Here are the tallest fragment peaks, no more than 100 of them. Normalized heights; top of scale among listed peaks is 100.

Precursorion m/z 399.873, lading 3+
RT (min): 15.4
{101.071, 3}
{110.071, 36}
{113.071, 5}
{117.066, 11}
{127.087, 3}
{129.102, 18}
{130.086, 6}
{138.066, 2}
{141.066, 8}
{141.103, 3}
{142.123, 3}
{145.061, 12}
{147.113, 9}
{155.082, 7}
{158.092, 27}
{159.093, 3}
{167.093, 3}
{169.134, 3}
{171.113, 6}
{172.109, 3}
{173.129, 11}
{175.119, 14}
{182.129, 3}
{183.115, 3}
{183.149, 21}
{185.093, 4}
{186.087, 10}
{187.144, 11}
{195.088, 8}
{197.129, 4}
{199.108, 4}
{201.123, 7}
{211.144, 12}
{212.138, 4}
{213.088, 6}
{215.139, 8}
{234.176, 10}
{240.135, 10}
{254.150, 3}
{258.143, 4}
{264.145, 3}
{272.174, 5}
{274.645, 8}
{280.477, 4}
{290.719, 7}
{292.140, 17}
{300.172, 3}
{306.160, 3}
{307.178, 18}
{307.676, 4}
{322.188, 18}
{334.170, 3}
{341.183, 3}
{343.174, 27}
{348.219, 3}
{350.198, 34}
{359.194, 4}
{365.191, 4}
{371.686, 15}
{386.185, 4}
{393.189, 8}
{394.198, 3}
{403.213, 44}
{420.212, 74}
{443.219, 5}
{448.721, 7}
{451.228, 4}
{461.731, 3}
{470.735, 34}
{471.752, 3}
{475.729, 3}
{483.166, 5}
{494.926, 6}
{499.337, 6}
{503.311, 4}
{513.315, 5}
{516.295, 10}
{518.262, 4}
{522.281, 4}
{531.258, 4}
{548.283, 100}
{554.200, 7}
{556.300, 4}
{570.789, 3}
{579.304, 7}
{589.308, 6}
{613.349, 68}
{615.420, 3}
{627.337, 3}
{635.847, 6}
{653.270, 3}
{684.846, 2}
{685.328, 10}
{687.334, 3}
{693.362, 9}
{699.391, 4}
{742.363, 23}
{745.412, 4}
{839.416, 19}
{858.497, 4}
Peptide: GSITPGHPEFR - 0.99
Modified residues: none | Elemental formula: C53H80N16O16 | Monoisotopic mass: 1196.5938 Da | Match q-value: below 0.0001 | Protein match: Transketolase (Amuc_0530, B2UNZ8) | Location: 106-116 | Species: Akkermansia muciniphila | Measured neutral mass: 1196.597 Da | Stretches of unproven order: none
Ion assignments: 175.119 y_1, 322.188 y_2, 451.228 y_3, 548.283 y_4, 274.645 y_4^2, 343.174 y_5^2, 742.363 y_6, 371.686 y_6^2, 839.416 y_7, 420.212 y_7^2, 470.735 y_8^2, 570.789 y_10^2, 145.061 b_2, 258.143 b_3, 359.194 b_4, 158.092 y_1-NH3, 531.258 y_4-NH3, 334.170 y_5-H2O^2, 461.731 y_8-H2O^2, 240.135 b_3-H2O, 341.183 b_4-H2O, 365.191 b_8-H2O^2, 117.066 a_2, 394.198 p-NH3^3, 127.087 internal PG-CO, 155.082 internal PG, 167.093 internal GH-CO, 171.113 internal TP-CO, 173.129 internal SI-CO, 187.144 internal IT-CO, 195.088 internal GH, 197.129 internal IT-H2O, 199.108 internal TP, 201.123 internal SI, 215.139 internal IT, 292.140 internal PGH, 393.189 internal TPGH, 110.071 imm(H)

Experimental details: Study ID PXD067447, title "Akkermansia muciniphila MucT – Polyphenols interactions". The origin of the sample is Akkermansia muciniphila ATCC BAA-835. The peptides result from digestion with trypsin. Instrument: Orbitrap Exploris 480; fragmentation: HCD.